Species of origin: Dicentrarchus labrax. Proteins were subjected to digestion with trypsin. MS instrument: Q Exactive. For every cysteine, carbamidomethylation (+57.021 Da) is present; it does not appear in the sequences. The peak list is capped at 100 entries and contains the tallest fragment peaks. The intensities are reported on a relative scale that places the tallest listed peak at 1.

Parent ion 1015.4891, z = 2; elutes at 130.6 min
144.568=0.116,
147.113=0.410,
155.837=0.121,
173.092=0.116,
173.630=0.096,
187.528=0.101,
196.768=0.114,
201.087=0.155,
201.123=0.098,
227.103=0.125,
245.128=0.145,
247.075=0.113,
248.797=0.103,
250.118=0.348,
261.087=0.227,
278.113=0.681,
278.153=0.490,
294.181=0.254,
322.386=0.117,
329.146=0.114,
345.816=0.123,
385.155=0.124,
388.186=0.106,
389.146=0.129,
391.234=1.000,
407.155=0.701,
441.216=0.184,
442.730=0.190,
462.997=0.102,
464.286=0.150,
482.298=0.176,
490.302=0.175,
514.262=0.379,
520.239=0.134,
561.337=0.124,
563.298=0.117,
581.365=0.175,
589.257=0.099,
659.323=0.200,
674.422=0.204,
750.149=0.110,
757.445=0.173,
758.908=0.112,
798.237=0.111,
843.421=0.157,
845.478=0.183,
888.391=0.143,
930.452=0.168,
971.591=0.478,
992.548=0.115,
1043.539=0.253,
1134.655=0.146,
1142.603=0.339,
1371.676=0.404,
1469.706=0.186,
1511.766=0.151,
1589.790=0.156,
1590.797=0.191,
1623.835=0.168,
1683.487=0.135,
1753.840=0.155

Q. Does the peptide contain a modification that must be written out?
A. No reportable modification.

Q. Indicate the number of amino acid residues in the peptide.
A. Residues: 17.

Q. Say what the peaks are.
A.
y1 147.11
y2 294.18
y3 391.23
y4 490.30
y5 561.34
y6 674.42
y9 971.59
y10 1134.66
y14 1623.84
b2 278.11
b3 407.16
b4 520.24
b2-NH3 261.09
b3-H2O 389.15
a2 250.12
int(TV) 201.12
int(PF) 245.13
int(PTVLA) 482.30
int(PTVLAV) 581.37

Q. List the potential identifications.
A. NYELCDTYPTVLAVPFK
Chance of being right: 90%

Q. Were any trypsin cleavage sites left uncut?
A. No site was missed.

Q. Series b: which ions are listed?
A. b2, b3 and b4.